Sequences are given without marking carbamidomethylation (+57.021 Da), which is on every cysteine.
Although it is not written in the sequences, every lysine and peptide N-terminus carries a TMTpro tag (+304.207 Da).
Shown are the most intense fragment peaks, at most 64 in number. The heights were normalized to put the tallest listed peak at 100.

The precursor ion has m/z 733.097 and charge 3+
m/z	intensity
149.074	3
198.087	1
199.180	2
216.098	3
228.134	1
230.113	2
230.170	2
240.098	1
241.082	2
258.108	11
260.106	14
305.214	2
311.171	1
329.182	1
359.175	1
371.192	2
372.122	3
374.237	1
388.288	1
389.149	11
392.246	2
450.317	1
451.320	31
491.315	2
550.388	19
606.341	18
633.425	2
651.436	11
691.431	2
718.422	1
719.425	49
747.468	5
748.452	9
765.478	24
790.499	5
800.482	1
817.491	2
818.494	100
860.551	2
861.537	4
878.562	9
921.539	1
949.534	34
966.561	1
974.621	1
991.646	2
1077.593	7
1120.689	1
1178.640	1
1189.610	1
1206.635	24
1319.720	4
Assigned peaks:
  198.087 internal-NT-18
  216.098 internal-NT
  228.134 internal-IN
  230.113 internal-QE-28
  240.098 internal-QE-18
  258.108 internal-QE
  260.106 internal-MQ
  305.214 whole tag
  311.171 internal-INT-18
  329.182 internal-INT
  359.175 internal-VMQ
  371.192 internal-QEL
  374.237 y4-18^2
  389.149 internal-MQE
  392.246 b1
  451.320 y1
  491.315 b2
  550.388 y2
  606.341 b3
  633.425 y3-18
  651.436 y3
  691.431 a4
  719.425 b4
  747.468 y4-18
  748.452 y4-17
  765.478 y4
  790.499 a5
  800.482 b5-18
  818.494 b5
  860.551 y5-18
  861.537 y5-17
  878.562 y5
  921.539 a6
  949.534 b6
  974.621 y6-17
  991.646 y6
  1077.593 b7
  1120.689 y7
  1178.640 a8
  1189.610 b8-17
  1206.635 b8
  1319.720 b9
Call: SVDLVMQELINTVK (almost certain, 99%)
Formula: C85[13C]14H171N19[15N]4O29S; Monoisotopic mass: 2196.2685 Da; Explained intensity: 96%; Cleavages seen: 13 of 13; From protein: Dynamin-3 (Dnm3, Q08877); Location: 427-440; Protein's organism: Rattus norvegicus; Observed mass: 2196.269 Da; Stretches of unproven order: none

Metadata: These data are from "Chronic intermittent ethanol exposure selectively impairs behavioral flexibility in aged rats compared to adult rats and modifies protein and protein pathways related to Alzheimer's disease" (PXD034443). The sample derives from Rattus norvegicus. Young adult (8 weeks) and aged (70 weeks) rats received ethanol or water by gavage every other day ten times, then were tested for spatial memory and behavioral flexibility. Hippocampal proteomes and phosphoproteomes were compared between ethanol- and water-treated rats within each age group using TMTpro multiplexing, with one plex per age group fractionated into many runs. Sample conditions: material: hippocampus; time: young adult (8 weeks old at start); tmt mix: ethanol gavage and water gavage rats; fraction: 13. Protein digestion was performed with trypsin. Instrument of acquisition: Q Exactive HF.